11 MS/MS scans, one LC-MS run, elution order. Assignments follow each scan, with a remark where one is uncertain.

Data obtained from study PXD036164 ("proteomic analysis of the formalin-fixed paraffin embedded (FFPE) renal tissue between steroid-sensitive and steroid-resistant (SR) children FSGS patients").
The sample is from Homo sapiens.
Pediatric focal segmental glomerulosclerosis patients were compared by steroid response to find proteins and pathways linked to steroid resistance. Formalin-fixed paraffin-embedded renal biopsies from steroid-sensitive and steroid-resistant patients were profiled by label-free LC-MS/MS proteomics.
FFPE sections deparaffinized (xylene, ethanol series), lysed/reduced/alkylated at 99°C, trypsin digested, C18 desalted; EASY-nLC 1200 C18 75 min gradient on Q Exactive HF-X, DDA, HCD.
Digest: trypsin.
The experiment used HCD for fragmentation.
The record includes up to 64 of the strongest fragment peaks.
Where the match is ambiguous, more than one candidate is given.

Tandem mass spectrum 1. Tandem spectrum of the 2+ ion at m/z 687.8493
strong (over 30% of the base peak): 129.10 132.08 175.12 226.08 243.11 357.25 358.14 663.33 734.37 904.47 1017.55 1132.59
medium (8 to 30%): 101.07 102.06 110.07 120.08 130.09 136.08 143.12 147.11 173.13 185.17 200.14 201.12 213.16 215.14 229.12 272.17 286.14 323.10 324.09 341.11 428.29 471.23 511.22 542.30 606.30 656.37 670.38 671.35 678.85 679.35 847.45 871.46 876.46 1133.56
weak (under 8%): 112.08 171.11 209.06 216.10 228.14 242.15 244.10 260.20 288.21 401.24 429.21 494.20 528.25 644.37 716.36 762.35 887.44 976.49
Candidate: NQDLGLAGSC(+57.02)LAR (0.99)
Fragment assignments:
175.12 y1
606.30 y5
663.33 y6
734.37 y7
847.45 y8
904.47 y9
1017.55 y10
1132.59 y11
243.11 b2
358.14 b3
471.23 b4
528.25 b5
887.44 y9-17
226.08 b2-17
341.11 b3-17
678.85 precursor-18^2
143.12 int LG-28
171.11 int LG
216.10 int AGS
242.15 int GLA
286.14 int DLG
101.07 imm(Q)
679.35 precursor-18^2 13C

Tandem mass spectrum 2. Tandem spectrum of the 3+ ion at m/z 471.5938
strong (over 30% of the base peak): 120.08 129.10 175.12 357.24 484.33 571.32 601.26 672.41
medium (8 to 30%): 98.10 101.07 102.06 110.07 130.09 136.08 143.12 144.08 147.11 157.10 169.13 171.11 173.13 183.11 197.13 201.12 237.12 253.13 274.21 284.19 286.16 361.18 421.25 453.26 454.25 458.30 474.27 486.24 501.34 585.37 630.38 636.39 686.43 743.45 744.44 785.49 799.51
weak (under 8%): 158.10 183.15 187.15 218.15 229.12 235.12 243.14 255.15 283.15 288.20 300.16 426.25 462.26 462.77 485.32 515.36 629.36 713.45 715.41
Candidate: (+42.01)-KEWDLKPIADR (0.35); alternatively K(+42.01)EWDLKPIADR (0.10); alternatively other (0.55)
Localization is not certain.
Fragment assignments (best match):
175.12 y1
361.18 y3
474.27 y4
571.32 y5
286.16 y5^2
171.11 b1
300.16 b2
486.24 b3
601.26 b4
158.10 y1-17
229.12 y4-17^2
143.12 a1
102.06 imm(E)

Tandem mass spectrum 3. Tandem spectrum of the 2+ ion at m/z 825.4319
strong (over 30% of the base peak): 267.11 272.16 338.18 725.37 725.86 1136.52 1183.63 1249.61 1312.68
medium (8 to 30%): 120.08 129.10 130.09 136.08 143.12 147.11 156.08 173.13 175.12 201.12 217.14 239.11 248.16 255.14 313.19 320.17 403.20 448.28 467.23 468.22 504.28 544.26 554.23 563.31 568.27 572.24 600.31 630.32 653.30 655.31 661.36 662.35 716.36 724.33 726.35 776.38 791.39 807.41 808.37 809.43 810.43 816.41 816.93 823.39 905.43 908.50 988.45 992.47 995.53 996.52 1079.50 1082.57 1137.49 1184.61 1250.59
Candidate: SLHETSSVFVDSLTK (0.99)
Fragment assignments:
147.11 y1
248.16 y2
448.28 y4
563.31 y5
809.43 y7
908.50 y8
995.53 y9
1082.57 y10
1183.63 y11
1312.68 y12
725.37 y13^2
201.12 b2
338.18 b3
467.23 b4
568.27 b5
655.31 b6
988.45 b9
129.10 y1-18
130.09 y1-17
716.36 y13-18^2
320.17 b3-18
724.33 b7-18
823.39 b8-18
173.13 a2
816.41 precursor-18^2
239.11 int HE-28
267.11 int HE
120.08 imm(F)

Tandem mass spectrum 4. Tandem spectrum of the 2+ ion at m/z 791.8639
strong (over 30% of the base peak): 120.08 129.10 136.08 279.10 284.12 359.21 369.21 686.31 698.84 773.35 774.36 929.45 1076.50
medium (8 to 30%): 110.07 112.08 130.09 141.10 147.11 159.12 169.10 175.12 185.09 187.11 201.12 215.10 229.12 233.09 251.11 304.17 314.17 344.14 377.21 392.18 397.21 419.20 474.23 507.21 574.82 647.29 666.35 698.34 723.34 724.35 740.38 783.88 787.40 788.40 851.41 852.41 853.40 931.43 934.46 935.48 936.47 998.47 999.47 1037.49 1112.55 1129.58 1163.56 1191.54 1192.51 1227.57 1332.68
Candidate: YDLDFK(+27.99)SPDDPSR (0.90)
Fragment assignments:
175.12 y1
359.21 y3
474.23 y4
686.31 y6
773.35 y7
929.45 y8
1076.50 y9
1191.54 y10
279.10 b2
392.18 b3
507.21 b4
251.11 a2
185.09 int SP
201.12 int DL-28
229.12 int DL
304.17 int FK(+27.99)
344.14 int DLD
419.20 int DFK(+27.99)
120.08 imm(F)
136.08 imm(Y)

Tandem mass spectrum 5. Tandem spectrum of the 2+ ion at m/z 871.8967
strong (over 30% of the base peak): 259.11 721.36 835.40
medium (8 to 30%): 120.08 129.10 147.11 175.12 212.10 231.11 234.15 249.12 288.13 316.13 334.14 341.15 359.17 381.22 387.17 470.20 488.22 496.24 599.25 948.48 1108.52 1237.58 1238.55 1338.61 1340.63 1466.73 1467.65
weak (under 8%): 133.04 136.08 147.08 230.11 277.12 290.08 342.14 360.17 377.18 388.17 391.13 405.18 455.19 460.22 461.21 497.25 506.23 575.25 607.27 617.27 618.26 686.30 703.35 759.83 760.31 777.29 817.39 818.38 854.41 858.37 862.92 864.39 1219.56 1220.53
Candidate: EFGATEC(+57.02)INPQDFSK (0.99)
Fragment assignments:
147.11 y1
234.15 y2
381.22 y3
496.24 y4
721.36 y6
835.40 y7
948.48 y8
1108.52 y9
1237.58 y10
1338.61 y11
277.12 b2
334.14 b3
405.18 b4
506.23 b5
129.10 y1-18
607.27 y5-17
703.35 y6-18
817.39 y7-18
818.38 y7-17
1219.56 y10-18
1220.53 y10-17
259.11 b2-18
316.13 b3-18
387.17 b4-18
488.22 b5-18
617.27 b6-18
777.29 b7-18
249.12 a2
377.18 a4
212.10 int NP
230.11 int GAT
290.08 int EC(+57.02)
341.15 int PQD
388.17 int C(+57.02)IN
391.13 int TEC(+57.02)
455.19 int NPQD
575.25 int PQDFS
120.08 imm(F)
133.04 imm(C(cam))

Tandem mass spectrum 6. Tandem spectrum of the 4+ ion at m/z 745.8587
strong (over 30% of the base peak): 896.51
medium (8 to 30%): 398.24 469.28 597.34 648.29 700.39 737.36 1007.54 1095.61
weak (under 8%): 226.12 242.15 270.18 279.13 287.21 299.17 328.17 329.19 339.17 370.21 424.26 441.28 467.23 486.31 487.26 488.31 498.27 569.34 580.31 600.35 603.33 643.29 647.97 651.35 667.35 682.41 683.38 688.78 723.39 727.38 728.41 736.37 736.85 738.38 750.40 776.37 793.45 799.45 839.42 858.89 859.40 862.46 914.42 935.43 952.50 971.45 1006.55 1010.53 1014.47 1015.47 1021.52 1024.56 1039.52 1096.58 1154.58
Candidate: SLGHM(+15.99)TPVLSPQNLLSC(+57.02)DTHQQQGC(+57.02)R (0.85); alternatively other (0.15)
Fragment assignments:
648.29 y5
776.37 y6
1014.47 y8
688.78 y11^2
858.89 y14^2
971.45 y16^2
647.97 y16^3
643.29 b6
839.42 b8
952.50 b9
1039.52 b10
914.42 y15-17^2
1021.52 b10-18
1015.47 y8 13C

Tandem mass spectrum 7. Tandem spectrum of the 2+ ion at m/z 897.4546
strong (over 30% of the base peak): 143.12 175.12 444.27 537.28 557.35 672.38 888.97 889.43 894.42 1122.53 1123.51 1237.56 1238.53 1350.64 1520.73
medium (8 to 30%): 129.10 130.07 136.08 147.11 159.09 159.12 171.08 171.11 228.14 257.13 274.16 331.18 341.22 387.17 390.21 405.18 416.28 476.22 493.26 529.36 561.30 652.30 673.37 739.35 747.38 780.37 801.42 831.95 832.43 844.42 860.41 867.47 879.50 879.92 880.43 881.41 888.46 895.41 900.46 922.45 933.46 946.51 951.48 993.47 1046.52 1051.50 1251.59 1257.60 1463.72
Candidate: MK(+14.02)GLIDEVNQDFTNR (0.85); alternatively other (0.15)
Fragment assignments:
175.12 y1
390.21 y3
537.28 y4
652.30 y5
780.37 y6
894.42 y7
993.47 y8
1122.53 y9
1237.56 y10
1350.64 y11
1463.72 y12
1520.73 y13
274.16 b2
331.18 b3
444.27 b4
557.35 b5
672.38 b6
801.42 b7
1257.60 b11
257.13 b2-17
529.36 a5
888.46 precursor-18^2
143.12 int GL-28
171.11 int GL
888.97 precursor-18^2 13C

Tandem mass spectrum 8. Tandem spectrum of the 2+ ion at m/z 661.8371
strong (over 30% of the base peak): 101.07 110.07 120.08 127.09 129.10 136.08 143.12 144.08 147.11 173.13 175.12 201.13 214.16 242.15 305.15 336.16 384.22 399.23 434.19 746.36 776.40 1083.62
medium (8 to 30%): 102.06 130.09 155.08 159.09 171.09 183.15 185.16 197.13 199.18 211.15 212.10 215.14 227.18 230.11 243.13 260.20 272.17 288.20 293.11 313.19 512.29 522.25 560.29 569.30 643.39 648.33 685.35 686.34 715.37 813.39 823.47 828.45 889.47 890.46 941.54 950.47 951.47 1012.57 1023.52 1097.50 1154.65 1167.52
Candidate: (+27.99)-LYEIGAGTSEVR (0.40); alternatively other (0.60)
Fragment assignments:
175.12 y1
648.33 y6
776.40 y8
889.47 y9
305.15 b2
434.19 b3
102.06 imm(E)
136.08 imm(Y)

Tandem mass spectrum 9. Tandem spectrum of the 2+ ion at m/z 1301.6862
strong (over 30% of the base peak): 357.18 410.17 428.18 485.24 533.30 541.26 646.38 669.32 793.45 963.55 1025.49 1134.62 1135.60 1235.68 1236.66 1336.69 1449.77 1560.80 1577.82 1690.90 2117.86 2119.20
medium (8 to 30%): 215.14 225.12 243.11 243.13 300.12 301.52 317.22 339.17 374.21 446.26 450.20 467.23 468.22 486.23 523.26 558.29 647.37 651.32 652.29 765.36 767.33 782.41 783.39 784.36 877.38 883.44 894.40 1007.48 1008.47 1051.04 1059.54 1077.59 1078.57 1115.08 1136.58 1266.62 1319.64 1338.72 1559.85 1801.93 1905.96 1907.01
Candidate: (+27.99)-TLNQPDSQLQLTTGNGLFLSEGLK (0.80); alternatively T(+27.99)LNQPDSQLQLTTGNGLFLSEGLK (0.05); alternatively other (0.15)
Localization is not certain.
Fragment assignments (best match):
317.22 y3
446.26 y4
533.30 y5
646.38 y6
793.45 y7
963.55 y9
1077.59 y10
1134.62 y11
1235.68 y12
1336.69 y13
1449.77 y14
1059.54 y20^2
243.13 b2
357.18 b3
485.24 b4
784.36 b7
1025.49 b9
1266.62 b11
1559.85 y15-18
1560.80 y15-17
1051.04 y20-17^2
1115.08 y21-17^2
225.12 b2-18
339.17 b3-18
467.23 b4-18
468.22 b4-17
767.33 b7-17
894.40 b8-18
1007.48 b9-18
1008.47 b9-17
215.14 a2
428.18 int QPDS
541.26 int PDSQL
669.32 int PDSQLQ

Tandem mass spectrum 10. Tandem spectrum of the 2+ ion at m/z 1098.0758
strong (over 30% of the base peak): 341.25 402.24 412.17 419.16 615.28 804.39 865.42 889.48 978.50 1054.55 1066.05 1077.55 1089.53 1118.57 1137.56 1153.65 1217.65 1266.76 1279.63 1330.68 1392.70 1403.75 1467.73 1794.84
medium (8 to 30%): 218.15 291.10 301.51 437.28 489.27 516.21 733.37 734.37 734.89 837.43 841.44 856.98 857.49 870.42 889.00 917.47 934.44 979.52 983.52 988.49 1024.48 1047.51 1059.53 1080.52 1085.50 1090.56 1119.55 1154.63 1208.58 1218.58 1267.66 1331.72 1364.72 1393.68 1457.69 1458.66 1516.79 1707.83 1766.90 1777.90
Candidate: (+27.99)-DFQPVLHLVALNSPLSGGM(+15.99)R (0.70); alternatively (+27.99)-DFQPVLHLVALNSP(+15.99)LSGGMR (0.15); alternatively other (0.15)
Localization is not certain.
Fragment assignments (best match):
733.37 y7
934.44 y9
1047.51 y10
1118.57 y11
1217.65 y12
889.00 y17^2
291.10 b2
419.16 b3
516.21 b4
615.28 b5
865.42 b7
978.50 b8
1089.53 precursor-17^2

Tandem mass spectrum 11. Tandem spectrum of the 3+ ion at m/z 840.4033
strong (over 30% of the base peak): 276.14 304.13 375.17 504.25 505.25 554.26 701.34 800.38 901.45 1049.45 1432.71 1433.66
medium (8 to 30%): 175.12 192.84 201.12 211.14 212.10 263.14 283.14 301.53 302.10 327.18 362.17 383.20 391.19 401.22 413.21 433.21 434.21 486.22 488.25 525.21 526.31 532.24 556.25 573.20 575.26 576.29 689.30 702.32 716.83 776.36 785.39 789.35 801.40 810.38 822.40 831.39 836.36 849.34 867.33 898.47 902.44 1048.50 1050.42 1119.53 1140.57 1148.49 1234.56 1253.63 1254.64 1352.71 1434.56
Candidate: (+27.99)-AGFALDEGIANPTDAFTVFYSER (0.90)
Fragment assignments:
175.12 y1
391.19 y3
554.26 y4
800.38 y6
901.45 y7
1048.50 y8
1119.53 y9
1234.56 y10
716.83 y12^2
304.13 b3
375.17 b4
488.25 b5
789.35 b8
902.44 b9
276.14 a3
532.24 int PTDAF